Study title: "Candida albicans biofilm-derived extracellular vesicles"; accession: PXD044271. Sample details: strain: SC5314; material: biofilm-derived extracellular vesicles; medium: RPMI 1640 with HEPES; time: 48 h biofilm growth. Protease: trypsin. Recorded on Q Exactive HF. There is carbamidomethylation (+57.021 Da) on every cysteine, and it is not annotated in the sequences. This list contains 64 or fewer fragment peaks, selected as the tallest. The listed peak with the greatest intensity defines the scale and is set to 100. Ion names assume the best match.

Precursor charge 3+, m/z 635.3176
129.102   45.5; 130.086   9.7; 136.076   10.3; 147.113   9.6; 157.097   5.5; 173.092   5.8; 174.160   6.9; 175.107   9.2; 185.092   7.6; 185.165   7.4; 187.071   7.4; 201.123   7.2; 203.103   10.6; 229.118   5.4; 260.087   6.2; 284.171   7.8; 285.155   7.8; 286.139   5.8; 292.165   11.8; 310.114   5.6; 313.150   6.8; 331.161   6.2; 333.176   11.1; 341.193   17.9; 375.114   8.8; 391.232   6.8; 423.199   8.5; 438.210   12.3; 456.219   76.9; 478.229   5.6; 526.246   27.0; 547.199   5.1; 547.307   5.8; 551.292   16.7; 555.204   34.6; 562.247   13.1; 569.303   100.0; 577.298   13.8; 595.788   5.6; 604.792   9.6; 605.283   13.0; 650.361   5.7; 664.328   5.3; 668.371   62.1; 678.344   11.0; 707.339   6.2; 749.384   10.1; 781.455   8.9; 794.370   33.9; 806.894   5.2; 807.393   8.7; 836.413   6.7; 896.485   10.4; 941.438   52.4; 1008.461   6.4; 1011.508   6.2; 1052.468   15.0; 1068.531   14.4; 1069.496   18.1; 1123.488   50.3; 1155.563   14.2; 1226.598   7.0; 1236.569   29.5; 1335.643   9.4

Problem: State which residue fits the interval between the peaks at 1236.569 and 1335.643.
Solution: Observed 99.074, residue mass 99.068, matched to valine (V).

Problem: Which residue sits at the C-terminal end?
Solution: It is lysine (K).

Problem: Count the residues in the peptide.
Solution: A total of 18 residues.

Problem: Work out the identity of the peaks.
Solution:
147.11 y_1
284.17 y_2
341.19 y_3
456.22 y_4
569.30 y_5
285.16 y_5²⁺
668.37 y_6
781.46 y_7
391.23 y_7²⁺
896.49 y_8
1011.51 y_9
1068.53 y_10
1155.56 y_11
1226.60 y_12
664.33 y_13²⁺
806.89 y_16²⁺
292.17 b_2
478.23 b_4
577.30 b_5
678.34 b_6
749.38 b_7
836.41 b_8
1008.46 b_10
1123.49 b_11
562.25 b_11²⁺
1236.57 b_12
1335.64 b_13
129.10 y_1-H2O
130.09 y_1-NH3
438.21 y_4-H2O
551.29 y_5-H2O
650.36 y_6-H2O
604.79 y_12-H2O²⁺
331.16 b_6-NH3²⁺
173.09 internal-TA
187.07 internal-GE
201.12 internal-VT
229.12 internal-EV
260.09 internal-SGD
286.14 internal-GEV
310.11 internal-DGH
375.11 internal-SGDD
423.20 internal-IDGH
136.08 Imm-Y
807.39 y_16²⁺+i

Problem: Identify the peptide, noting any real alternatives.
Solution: YKGEVTASGDDLVIDGHK
Certainty: 0.98
Close rivals: none found